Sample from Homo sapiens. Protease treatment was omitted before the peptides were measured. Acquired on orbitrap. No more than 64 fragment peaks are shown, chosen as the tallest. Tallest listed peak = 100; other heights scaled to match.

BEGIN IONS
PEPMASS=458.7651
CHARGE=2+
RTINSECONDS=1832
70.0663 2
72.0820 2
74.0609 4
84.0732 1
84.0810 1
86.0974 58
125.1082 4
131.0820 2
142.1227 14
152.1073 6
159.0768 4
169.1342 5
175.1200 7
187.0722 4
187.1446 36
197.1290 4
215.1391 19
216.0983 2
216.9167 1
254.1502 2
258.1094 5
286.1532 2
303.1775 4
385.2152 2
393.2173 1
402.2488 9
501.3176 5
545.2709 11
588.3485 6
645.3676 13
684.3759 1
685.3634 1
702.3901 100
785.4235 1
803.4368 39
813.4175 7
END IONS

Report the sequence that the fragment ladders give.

At charge 2+, a precursor m/z of 458.7651 gives a neutral mass of 915.516 Da.

In the y series, reading runs from the C-terminus and begins at water plus a proton (19.018):
y1 175.1200: +156.1022 = R
y2 303.1775: +128.0575 = Q
y3 402.2488: +99.0713 = V
y4 501.3176: +99.0688 = V
y5 588.3485: +87.0309 = S
y6 645.3676: +57.0191 = G
y7 702.3901: +57.0225 = G
y8 803.4368: +101.0467 = T
What is left from the last y ion to MH+: 113.09 = L/I

The matching sequence is LTGGSVVQR, which has a calculated mass of 915.514 Da. The ladders do not distinguish L from I.

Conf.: firm, 99%
Annotation: 72.0820 is Imm-V, 74.0609 is Imm-T, 86.0974 is Imm-L/I, 131.0820 is int TG-CO, 159.0768 is int TG, 175.1200 is y1, 187.1446 is a2, 197.1290 is b2-H2O, 215.1391 is b2, 216.0983 is int TGG, 254.1502 is b3-H2O, 286.1532 is y2-NH3, 303.1775 is y2, 385.2152 is y3-NH3, 393.2173 is y8-H2O++, 402.2488 is y3, 501.3176 is y4, 588.3485 is y5, 645.3676 is y6, 684.3759 is y7-H2O, 685.3634 is y7-NH3, 702.3901 is y7, 785.4235 is y8-H2O, 803.4368 is y8